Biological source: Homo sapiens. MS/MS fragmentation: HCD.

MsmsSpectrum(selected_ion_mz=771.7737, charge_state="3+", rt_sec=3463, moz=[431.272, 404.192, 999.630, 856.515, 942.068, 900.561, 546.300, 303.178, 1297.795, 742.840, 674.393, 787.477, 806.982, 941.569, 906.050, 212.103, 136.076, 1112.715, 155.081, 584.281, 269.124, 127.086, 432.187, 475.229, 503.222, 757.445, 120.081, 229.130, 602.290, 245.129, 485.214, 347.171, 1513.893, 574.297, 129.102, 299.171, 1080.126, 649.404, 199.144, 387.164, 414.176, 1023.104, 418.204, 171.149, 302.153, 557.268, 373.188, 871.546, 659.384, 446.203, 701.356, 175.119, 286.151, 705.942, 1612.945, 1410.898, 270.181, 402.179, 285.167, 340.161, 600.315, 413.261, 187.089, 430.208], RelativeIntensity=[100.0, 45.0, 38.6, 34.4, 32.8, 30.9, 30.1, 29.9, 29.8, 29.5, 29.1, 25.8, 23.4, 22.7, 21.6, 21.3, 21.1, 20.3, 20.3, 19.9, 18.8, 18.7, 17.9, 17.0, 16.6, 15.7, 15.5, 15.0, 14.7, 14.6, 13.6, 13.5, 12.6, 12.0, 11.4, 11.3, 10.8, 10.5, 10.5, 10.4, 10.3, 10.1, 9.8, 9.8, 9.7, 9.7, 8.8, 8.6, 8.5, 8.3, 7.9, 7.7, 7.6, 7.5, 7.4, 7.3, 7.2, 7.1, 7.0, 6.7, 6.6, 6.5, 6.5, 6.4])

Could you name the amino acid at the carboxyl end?
Lysine, written K.

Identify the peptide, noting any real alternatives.
PGGYAVVVC[Carbamidomethyl]IGQIVLLKDQRK, probability 0.99

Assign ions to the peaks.
431.272 (y3), 999.630 (y8), 900.561 (y7), 546.300 (y4), 1297.795 (y11), 674.393 (y5), 787.477 (y6), 212.103 (b3), 136.076 (immonium Y), 1112.715 (y9), 155.081 (b2), 127.086 (a2), 129.102 (y1-H2O), 299.171 (int IGQ), 1080.126 (y19^2), 649.404 (y11^2), 373.188 (int VC[Carbamidomethyl]I), 446.203 (b5), 705.942 (y12^2), 270.181 (int AVV), 413.261 (y3-H2O), 430.208 (int VC[Carbamidomethyl]IG)

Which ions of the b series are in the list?
b2, b3 and b5.

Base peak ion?
m/z 431.272 is due to y3, that is, the last 3 residues (QRK), charge 1+.

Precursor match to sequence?
The theoretical value, m/z 771.7752, yields a relative error of -2.0 ppm.